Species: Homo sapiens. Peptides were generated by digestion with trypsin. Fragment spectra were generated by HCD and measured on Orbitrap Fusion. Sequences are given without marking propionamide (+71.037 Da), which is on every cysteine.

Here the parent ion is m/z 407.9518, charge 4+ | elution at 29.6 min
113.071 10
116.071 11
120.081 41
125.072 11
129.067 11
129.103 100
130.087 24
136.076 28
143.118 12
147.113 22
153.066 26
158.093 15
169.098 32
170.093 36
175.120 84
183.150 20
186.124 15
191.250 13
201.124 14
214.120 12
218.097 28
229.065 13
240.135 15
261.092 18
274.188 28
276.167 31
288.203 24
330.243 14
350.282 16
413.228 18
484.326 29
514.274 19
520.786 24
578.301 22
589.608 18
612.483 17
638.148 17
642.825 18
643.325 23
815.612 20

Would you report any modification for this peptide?
No, nothing to report.

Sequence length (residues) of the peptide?
Number of residues: 13.

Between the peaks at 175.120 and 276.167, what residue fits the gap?
For a gap of 101.047, the match is threonine (T), with residue mass 101.048.

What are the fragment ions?
175.120 y1; 276.167 y2; 520.786 y8^2; 643.325 y10^2 iso1; 578.301 y9^2; 514.274 y4; 413.228 y3; 642.825 y10^2; 158.093 y1-17; 186.124 a2; 214.120 b2

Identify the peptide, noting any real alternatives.
VNMEDLREQTHTR
Confidence: 0.99
Other possibilities: none in contention